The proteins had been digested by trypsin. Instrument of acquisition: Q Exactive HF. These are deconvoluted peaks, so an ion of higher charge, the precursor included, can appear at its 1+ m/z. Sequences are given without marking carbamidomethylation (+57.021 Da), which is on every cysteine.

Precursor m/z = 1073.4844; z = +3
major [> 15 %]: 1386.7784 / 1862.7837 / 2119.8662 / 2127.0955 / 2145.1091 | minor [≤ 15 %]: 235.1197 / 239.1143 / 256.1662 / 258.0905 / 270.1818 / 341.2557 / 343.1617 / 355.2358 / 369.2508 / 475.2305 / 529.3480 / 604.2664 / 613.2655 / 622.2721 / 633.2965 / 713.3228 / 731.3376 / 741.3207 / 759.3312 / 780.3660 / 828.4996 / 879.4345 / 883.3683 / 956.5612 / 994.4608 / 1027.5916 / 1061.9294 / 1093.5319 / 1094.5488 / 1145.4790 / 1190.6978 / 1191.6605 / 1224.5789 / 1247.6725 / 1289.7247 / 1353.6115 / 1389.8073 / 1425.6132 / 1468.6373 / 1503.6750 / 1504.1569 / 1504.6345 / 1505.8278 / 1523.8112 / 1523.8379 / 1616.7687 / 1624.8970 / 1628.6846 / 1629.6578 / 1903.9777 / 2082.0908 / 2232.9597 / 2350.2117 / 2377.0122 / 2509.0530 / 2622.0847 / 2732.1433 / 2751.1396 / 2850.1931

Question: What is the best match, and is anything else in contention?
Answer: IVGVVENMSGLPCPHCDEMVDVFGTGGGER
Estimated probability: 99%
Close rivals: -

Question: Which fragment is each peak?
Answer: {"internal VGV": 256.17, "b3": 270.18, "a4": 341.26, "internal VEN": 343.16, "internal VGVV": 355.24, "b4": 369.25, "y5": 475.23, "y7": 633.30, "y8": 780.37, "y9": 879.43, "y16^2+": 883.37, "y10": 994.46, "y11": 1093.53, "y21^2+": 1145.48, "y12": 1224.58, "y13": 1353.61, "y26^2+": 1425.61, "y14": 1468.64, "y15": 1628.68, "y17": 1862.78, "y19": 2119.87, "y20": 2232.96, "y22": 2377.01, "y24": 2622.08, "y25": 2751.14, "y26": 2850.19}

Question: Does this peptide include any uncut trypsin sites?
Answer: The peptide contains none.

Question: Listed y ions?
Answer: y5, y7, y8, y9, y10, y11, y12, y13, y14, y15, y16, y17, y19, y20, y21, y22, y24, y25 and y26.

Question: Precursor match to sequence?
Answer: m/z calculated: 1073.4840. Resulting error: +0.4 ppm.

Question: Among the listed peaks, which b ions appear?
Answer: b3 and b4.